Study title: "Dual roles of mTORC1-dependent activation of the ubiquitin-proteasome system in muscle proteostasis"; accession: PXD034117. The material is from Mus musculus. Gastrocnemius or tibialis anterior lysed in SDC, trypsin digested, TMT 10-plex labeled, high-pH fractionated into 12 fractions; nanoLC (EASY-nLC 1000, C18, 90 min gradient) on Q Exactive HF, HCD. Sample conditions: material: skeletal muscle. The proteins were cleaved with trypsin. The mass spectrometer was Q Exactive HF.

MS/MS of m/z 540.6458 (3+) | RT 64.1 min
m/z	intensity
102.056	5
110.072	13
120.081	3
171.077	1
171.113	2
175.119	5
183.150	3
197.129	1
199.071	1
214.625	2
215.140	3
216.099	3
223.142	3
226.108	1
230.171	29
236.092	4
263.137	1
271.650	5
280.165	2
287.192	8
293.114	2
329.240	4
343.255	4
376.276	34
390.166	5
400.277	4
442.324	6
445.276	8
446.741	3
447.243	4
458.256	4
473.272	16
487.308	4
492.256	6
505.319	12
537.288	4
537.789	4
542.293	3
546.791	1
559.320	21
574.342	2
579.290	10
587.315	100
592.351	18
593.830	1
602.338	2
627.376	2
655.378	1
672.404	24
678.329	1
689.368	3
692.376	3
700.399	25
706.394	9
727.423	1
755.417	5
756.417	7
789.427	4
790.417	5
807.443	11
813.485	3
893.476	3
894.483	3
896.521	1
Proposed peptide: (tmt)-GWNILTNSEK(tmt) (0.99)
PTMs: a TMT 6/10/11-plex tag on the N-terminus and a TMT 6/10/11-plex tag on K10
Precursor mass error: +4.4 ppm
Matched intensity: 71%
Backbone bonds with an ion: 9 of 9
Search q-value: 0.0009
Protein: NADH-ubiquinone oxidoreductase 75 kDa subunit, mitochondrial (Ndufs1, Q91VD9)
Observed mass: 1618.916 Da
Order not fixed by the main ion series: none
Matched peaks:
m/z 376.28: y1+
m/z 505.32: y2+
m/z 592.35: y3+
m/z 706.39: y4+
m/z 807.44: y5+
m/z 287.19: b1+
m/z 473.27: b2+
m/z 587.32: b3+
m/z 700.40: b4+
m/z 813.49: b5+
m/z 487.31: y2-H2O+
m/z 574.34: y3-H2O+
m/z 689.37: y4-NH3+
m/z 789.43: y5-H2O+
m/z 790.42: y5-NH3+
m/z 896.52: b6-H2O+
m/z 445.28: a2+
m/z 559.32: a3+
m/z 672.40: a4+
m/z 197.13: int. LT-H2O
m/z 215.14: int. LT
m/z 216.10: int. TN
m/z 102.06: immonium E
m/z 230.17: tag ion